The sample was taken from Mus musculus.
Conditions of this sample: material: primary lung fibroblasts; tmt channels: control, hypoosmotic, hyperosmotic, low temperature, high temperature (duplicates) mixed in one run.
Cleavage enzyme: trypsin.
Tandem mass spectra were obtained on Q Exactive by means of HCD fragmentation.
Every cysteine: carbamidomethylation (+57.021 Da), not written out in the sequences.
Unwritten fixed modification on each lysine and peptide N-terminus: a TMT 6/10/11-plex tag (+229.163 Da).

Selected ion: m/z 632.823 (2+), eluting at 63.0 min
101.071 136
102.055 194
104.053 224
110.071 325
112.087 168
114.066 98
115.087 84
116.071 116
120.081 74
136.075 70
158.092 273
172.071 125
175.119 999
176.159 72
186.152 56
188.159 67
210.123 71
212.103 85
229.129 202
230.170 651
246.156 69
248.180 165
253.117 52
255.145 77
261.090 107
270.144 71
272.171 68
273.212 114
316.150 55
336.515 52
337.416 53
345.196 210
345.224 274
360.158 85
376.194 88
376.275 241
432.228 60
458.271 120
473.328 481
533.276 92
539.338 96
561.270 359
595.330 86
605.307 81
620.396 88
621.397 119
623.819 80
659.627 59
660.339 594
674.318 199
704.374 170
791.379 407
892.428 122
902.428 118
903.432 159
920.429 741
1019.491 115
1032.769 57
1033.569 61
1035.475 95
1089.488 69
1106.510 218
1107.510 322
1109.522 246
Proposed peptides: {"DSEVMEVAR": "high, 99%"}
PTMs: only the fixed ones
Bond coverage: 8 of 8
Precursor neutral mass: 1263.631 Da
Peak annotations: y1 at 175.119, b6 at 920.429, intact tag at 230.170, b4 at 660.339, b5 at 791.379, b3 at 561.270, y3 at 345.224, y1-NH3 at 158.092, Imm-M at 104.053, b1 at 345.196, y2-NH3 at 229.129, Imm-E at 102.055, y6 at 704.374, Imm-R-NH3 at 112.087, a6 at 892.428, b7 at 1019.491, int ME at 261.090, a3 at 533.276, int EVM at 360.158, y5 at 605.307, precursor-H2O^2 at 623.819, y2 at 246.156, b2 at 432.228, int SEV at 316.150